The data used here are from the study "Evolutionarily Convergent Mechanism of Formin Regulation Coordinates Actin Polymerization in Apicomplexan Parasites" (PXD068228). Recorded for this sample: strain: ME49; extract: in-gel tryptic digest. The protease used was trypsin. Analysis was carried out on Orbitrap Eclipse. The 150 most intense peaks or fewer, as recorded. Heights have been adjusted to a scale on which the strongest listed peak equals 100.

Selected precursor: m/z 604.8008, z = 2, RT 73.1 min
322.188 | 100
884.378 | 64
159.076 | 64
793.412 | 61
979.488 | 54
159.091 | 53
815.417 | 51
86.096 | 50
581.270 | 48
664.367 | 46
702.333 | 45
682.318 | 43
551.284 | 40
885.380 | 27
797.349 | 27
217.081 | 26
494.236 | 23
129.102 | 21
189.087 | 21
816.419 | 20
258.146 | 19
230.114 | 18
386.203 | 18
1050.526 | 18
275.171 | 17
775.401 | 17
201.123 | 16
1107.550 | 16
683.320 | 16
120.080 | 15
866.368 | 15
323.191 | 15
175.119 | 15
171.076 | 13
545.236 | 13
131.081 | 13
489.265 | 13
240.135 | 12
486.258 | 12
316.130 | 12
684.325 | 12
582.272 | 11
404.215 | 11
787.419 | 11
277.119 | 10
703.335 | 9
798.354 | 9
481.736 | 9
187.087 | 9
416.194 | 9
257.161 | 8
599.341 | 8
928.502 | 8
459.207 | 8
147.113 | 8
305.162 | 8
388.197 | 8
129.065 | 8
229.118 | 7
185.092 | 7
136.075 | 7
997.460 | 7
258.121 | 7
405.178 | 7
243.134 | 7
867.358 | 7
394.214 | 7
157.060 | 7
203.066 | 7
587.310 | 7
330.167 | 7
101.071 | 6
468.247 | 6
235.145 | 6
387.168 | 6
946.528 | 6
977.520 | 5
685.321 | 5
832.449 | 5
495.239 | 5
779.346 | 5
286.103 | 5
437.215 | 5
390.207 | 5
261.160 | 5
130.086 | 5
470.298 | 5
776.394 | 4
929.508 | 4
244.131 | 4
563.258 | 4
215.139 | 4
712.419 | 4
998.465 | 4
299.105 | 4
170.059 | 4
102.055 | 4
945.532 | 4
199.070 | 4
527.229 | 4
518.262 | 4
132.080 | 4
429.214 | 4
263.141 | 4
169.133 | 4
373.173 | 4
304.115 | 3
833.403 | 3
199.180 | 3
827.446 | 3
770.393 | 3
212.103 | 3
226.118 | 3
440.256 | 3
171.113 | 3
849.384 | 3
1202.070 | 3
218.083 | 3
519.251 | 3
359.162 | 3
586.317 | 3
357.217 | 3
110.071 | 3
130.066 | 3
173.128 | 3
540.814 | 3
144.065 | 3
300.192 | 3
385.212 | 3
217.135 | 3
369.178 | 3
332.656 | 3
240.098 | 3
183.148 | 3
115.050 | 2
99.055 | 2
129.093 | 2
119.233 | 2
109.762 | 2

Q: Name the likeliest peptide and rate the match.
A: TGAWEIFEQK, probability 99%

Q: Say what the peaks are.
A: 86.096 [imm(L/I)], 101.071 [imm(Q)], 102.055 [imm(E)], 120.080 [imm(F)], 129.102 [y1-H2O], 130.086 [y1-NH3], 131.081 [a2], 147.113 [y1], 159.076 [b2], 159.091 [imm(W)], 212.103 [b3-H2O], 230.114 [b3], 257.161 [y2-H2O], 258.146 [y2-NH3], 275.171 [y2], 386.203 [y3-H2O], 387.168 [int(AWE)], 388.197 [a4], 404.215 [y3], 405.178 [int(FEQ)], 416.194 [b4], 429.214 [int(WEI)], 481.736 [y7-NH3++], 518.262 [int(IFEQ)], 527.229 [b5-H2O], 545.236 [b5], 551.284 [y4], 664.367 [y5], 775.401 [y6-H2O], 793.412 [y6], 979.488 [y7], 1050.526 [y8], 1107.550 [y9]

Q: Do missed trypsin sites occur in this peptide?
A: Count: 0.

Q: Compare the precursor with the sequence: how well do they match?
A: Theoretical m/z = 604.8009, thus error = -0.2 ppm.